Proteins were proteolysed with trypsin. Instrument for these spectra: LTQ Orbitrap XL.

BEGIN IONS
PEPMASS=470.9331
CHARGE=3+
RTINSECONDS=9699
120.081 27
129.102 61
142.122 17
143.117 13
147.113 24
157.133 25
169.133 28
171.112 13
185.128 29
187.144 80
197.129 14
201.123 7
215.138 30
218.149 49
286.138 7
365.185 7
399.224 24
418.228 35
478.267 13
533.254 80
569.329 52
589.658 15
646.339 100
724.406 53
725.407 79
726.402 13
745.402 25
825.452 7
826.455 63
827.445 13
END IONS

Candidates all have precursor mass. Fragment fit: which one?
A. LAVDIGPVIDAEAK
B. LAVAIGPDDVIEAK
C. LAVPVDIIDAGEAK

The answer is A, LAVDIGPVIDAEAK. Matched b and y ion counts: 9 for A, 3 for B and 3 for C.

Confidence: near certain, 99%
Identified fragments: [(147.113, "y1 +K"), (218.149, "y2 +A"), (418.228, "y4 +AE"), (533.254, "y5 +D"), (646.339, "y6 +I"), (745.402, "y7 +V"), (185.128, "b2 +LA"), (399.224, "b4 +VD"), (569.329, "b6 +IG"), (129.102, "y1-H2O"), (201.123, "y2-NH3"), (157.133, "a2"), (143.117, "AV-CO internal"), (169.133, "PV-CO internal"), (171.112, "AV internal"), (197.129, "PV internal"), (286.138, "AVD internal")]
Likely also present: ITFVLSMK, 2+, precursor 469.77. Ions: b2 215.138, y3 365.185, y4 478.267, y6 724.406, y7 825.452